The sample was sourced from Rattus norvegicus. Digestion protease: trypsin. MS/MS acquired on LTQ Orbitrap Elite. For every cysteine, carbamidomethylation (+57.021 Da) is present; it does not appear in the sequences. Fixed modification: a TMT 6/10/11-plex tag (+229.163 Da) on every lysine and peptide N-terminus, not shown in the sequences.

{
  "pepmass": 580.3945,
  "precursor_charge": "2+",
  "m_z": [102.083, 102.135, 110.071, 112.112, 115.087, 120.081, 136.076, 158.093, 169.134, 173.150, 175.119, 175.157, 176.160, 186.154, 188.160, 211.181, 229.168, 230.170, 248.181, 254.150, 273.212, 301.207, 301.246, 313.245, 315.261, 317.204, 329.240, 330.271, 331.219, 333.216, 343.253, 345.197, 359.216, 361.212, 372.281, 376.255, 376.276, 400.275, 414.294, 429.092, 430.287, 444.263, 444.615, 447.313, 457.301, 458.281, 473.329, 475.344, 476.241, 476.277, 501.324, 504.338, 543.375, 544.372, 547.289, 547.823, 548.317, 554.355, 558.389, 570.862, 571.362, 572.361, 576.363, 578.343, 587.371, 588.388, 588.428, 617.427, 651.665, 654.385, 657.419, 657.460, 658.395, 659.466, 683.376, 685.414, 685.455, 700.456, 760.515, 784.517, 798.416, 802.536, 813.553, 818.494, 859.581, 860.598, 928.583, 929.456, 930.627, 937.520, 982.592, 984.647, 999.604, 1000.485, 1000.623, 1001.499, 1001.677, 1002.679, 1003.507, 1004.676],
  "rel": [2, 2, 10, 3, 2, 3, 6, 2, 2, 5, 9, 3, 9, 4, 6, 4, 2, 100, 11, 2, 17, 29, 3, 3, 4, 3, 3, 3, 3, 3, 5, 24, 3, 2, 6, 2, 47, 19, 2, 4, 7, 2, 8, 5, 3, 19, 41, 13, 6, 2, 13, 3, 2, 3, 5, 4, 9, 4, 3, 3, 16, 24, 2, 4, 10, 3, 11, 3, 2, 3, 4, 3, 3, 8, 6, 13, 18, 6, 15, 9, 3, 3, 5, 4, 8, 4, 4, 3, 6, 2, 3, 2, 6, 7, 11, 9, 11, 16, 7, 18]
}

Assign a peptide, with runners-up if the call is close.
AVTALVK
Conf.: 99%

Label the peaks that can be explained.
230.170 -> intact tag, 376.276 -> y1, 473.329 -> a3, 301.207 -> b1, 572.361 -> b4, 400.275 -> b2, 273.212 -> a1, 760.515 -> y5, 475.344 -> y2, 501.324 -> b3, 588.428 -> y3, 784.517 -> b6, 859.581 -> y6, 659.466 -> y4, 372.281 -> a2, 554.355 -> b4-H2O

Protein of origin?
Importin 9 (Ipo9, D4A857), residues 271 to 277.

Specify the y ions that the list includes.
y1, y2, y3, y4, y5 and y6.

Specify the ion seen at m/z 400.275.
Identity of m/z 400.275: b2 - the first 2 residues (AV), charge 1+.